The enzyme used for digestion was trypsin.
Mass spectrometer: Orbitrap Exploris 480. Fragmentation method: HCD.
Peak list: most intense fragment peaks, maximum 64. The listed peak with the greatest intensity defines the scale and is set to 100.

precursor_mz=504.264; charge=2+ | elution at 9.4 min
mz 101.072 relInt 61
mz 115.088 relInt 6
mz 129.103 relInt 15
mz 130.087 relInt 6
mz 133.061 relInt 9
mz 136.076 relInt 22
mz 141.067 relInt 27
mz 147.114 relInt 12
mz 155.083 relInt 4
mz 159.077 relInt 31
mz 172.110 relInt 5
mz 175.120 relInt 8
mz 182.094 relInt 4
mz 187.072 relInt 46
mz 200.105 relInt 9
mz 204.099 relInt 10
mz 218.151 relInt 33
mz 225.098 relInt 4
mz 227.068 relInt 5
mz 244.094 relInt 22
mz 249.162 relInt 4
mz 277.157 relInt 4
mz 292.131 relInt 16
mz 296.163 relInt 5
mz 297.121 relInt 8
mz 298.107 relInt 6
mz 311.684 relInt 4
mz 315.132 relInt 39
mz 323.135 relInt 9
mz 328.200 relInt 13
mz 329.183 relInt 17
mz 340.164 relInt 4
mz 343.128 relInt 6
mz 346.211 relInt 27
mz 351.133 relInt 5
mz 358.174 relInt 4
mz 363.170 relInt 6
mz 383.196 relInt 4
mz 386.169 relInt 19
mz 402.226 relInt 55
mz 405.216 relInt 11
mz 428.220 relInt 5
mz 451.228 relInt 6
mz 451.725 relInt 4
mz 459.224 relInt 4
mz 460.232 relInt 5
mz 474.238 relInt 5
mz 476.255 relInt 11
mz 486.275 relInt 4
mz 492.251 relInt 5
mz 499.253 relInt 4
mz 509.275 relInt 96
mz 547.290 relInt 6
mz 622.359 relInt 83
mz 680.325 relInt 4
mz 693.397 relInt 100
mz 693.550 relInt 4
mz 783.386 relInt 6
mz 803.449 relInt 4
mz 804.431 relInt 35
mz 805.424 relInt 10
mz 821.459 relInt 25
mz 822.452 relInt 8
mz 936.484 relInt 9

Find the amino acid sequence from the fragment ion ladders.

Precursor m/z 504.264 at 2+ works out to 1006.513 Da neutral mass.

y series, read from the C-terminus, starting from water plus a proton (19.018):
y1 147.114: +128.096 = K
y2 218.151: +71.037 = A
y3 346.211: +128.060 = Q
y4 509.275: +163.064 = Y
y5 622.359: +113.084 = L/I
y6 693.397: +71.038 = A
y7 821.459: +128.062 = Q
y8 936.484: +115.025 = D
Delta (MH+ - last y): 71.04 = A

We read the b series from the N-terminus, starting from a proton (1.007):
b(n) 187.072: +186.065 = tentatively W, or A + D, or E + G, order unknown
b(n) 315.132: +128.060 = Q
b(n) 386.169: +71.037 = A
b(n) 499.253: +113.084 = L/I

The matched peptide is ADQALYQAK, calculated mass 1006.508 Da. The mass differences alone cannot distinguish L from I.

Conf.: almost certain
Peak assignments:
| m/z | ion |
|---|---|
| 147.114 | y1+ |
| 218.151 | y2+ |
| 346.211 | y3+ |
| 509.275 | y4+ |
| 622.359 | y5+ |
| 311.684 | y5++ |
| 693.397 | y6+ |
| 821.459 | y7+ |
| 936.484 | y8+ |
| 187.072 | b2+ |
| 315.132 | b3+ |
| 386.169 | b4+ |
| 499.253 | b5+ |
| 129.103 | y1-H2O+ |
| 130.087 | y1-NH3+ |
| 328.200 | y3-H2O+ |
| 329.183 | y3-NH3+ |
| 492.251 | y4-NH3+ |
| 804.431 | y7-NH3+ |
| 460.232 | y8-NH3++ |
| 297.121 | b3-H2O+ |
| 298.107 | b3-NH3+ |
| 159.077 | a2+ |
| 358.174 | a4+ |
| 172.110 | int(QA-CO) |
| 200.105 | int(QA) |
| 244.094 | int(DQ) |
| 249.162 | int(LY-CO) |
| 277.157 | int(LY) |
| 292.131 | int(YQ) |
| 363.170 | int(YQA) |
| 405.216 | int(LYQ) |
| 476.255 | int(QALY) |
| 101.072 | immonium Q |
| 136.076 | immonium Y |